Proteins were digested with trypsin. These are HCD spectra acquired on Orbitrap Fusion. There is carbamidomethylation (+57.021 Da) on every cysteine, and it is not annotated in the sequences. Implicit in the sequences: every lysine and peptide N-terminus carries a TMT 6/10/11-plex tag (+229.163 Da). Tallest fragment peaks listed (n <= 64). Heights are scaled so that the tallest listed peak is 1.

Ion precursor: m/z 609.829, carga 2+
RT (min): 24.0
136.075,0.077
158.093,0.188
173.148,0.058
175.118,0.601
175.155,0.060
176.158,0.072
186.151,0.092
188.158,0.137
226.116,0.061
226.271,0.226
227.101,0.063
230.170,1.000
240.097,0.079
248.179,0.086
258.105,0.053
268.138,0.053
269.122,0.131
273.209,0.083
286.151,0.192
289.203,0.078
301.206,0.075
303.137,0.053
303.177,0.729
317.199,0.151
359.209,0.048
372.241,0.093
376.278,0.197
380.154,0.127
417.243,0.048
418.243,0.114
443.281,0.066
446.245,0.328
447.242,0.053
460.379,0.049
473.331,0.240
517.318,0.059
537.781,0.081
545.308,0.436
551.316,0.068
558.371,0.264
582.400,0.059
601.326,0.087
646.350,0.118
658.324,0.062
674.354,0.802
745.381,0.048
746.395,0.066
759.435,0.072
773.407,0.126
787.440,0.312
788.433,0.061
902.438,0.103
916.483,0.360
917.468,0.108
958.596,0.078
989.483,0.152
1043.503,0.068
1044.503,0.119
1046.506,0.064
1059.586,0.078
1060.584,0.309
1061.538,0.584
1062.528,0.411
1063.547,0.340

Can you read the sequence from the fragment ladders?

Precursor at m/z 609.829 and 2+, hence neutral mass 1217.643 Da.

Start at 19.018 (water plus a proton) and follow the y series from the C-terminus:
y1 175.118: +156.100 = R
y2 303.177: +128.059 = Q
y? 773.407: +470.230 = a gap, not read here
MH+ exceeds the last y ion by 445.24, corresponding to possibly D + T, or E + S, after taking off the terminal +229.16

b series | from N-terminus | start H+ (1.007):
b1 317.199: +316.192 = S with the terminal +229.16
b2 446.245: +129.046 = E
b3 545.308: +99.063 = V
b4 674.354: +129.046 = E
b5 787.440: +113.086 = L/I
b6 916.483: +129.043 = E
Last b ion to MH+ minus water: 284.16 = possibly Q + R

Peptide: SEVELEQR | calculated mass: 1217.645 Da. Caveat: nothing in these steps tells L from I.

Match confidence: almost certain
Marked peaks: y1-NH3 = 158.093, y1 = 175.118, cleaved tag = 230.170, y2-NH3 = 286.151, a1 = 289.203, y2 = 303.177, b1 = 317.199, a2 = 418.243, b2 = 446.245, a3 = 517.318, b3 = 545.308, prec-NH3^2+ = 601.326, b4 = 674.354, y6 = 773.407, b5 = 787.440, b6 = 916.483